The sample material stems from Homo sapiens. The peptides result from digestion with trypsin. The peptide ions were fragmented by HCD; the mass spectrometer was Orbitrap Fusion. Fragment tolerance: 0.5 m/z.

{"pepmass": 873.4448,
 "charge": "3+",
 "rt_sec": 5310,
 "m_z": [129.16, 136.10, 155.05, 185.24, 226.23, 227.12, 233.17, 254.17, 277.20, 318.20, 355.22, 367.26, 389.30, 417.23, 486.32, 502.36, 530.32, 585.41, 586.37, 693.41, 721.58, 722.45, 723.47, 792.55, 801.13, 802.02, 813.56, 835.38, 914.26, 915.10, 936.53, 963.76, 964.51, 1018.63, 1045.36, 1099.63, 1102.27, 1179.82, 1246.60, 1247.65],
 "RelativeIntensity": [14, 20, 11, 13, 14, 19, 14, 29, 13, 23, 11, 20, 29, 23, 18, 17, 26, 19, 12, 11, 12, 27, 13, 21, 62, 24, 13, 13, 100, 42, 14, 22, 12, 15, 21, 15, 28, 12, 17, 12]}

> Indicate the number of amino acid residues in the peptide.
It has 22 residues.

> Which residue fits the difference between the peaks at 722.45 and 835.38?
The difference is 112.93, which corresponds to leucine or isoleucine (L/I), residue mass 113.08.

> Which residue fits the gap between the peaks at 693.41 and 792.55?
Difference 99.14, in line with valine (V) (residue mass 99.07).

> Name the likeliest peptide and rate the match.
YPGVIYVPEPWAFYTLHVSSRH
Estimated confidence: high

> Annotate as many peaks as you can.
136.10: immonium Y, 233.17: a2, 318.20: b3, 389.30: a4, 417.23: b4, 486.32: y4, 502.36: a5 or y12^3+, 530.32: b5, 585.41: y5, 693.41: b6, 722.45: y6, 723.47: y6 isotope, 792.55: b7, 801.13: y13^2+, 835.38: y7, 914.26: y15^2+, 936.53: y8, 963.76: y16^2+, 1018.63: b9, 1045.36: y17^2+, 1099.63: y9, 1179.82: y20^2+, 1246.60: y10, 1247.65: y10 isotope

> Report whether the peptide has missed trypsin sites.
The count is 1, after R21.